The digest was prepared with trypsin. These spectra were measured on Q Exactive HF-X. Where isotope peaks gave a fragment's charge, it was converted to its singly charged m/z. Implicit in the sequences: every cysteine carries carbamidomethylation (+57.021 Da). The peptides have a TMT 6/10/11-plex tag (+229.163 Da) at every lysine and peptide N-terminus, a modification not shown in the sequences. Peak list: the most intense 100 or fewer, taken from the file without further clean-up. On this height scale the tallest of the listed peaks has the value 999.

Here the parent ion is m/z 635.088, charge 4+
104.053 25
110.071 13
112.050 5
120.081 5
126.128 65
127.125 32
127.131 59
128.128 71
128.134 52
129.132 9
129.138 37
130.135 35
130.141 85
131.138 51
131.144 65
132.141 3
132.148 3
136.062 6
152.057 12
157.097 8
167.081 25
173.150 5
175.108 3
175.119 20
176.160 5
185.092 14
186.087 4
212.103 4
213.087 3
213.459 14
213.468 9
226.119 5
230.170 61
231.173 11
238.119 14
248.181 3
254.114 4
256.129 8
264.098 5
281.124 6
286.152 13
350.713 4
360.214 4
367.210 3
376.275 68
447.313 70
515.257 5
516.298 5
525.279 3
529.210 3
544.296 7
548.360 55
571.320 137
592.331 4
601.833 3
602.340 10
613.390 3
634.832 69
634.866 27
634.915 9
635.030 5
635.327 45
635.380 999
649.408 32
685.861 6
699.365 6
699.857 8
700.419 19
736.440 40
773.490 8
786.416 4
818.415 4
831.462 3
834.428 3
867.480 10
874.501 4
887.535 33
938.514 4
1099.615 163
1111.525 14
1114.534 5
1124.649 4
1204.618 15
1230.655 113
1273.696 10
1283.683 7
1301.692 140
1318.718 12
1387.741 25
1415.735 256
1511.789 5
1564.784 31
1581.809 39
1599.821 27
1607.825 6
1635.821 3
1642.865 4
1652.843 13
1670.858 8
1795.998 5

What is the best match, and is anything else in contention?
GKENPDMANPSAMSTTAK - 0.99

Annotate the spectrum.
104.053 = imm(M), 126.128 = reporter, 127.125 = reporter, 127.131 = reporter, 128.128 = reporter, 128.134 = reporter, 129.132 = reporter, 129.138 = reporter, 130.135 = reporter, 130.141 = reporter, 131.138 = reporter, 131.144 = reporter, 132.141 = reporter isotope, 132.148 = reporter isotope, 157.097 = internal PS-CO, 167.081 = internal PS-H2O, 185.092 = internal PS, 186.087 = internal AN, 212.103 = internal NP, 213.087 = internal PD, 230.170 = whole tag, 231.173 = whole tag isotope, 238.119 = internal PSA-H2O, 256.129 = internal PSA, 360.214 = y5-NH3++, 376.275 = y1, 447.313 = y2, 529.210 = internal PDMAN, 548.360 = y3, 649.408 = y4, 699.365 = b9-H2O++, 699.857 = b9-NH3++, 736.440 = y5, 773.490 = b3, 867.480 = y6, 887.535 = b4, 938.514 = y7, 1099.615 = b6, 1230.655 = b7, 1273.696 = a8, 1283.683 = b8-H2O, 1301.692 = b8, 1387.741 = a9, 1415.735 = b9, 1581.809 = b11-H2O, 1599.821 = b11, 1642.865 = a12, 1652.843 = b12-H2O, 1670.858 = b12

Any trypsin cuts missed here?
The missed-cleavage count is 1, with no cut after K2.

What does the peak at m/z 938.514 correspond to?
The peak at m/z 938.514 belongs to y7, i.e. the last 7 residues (AMSTTAK), charge 1+.

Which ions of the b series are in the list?
b3, b4, b6, b7, b8, b9, b11 and b12.

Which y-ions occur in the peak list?
y1, y2, y3, y4, y5, y6 and y7.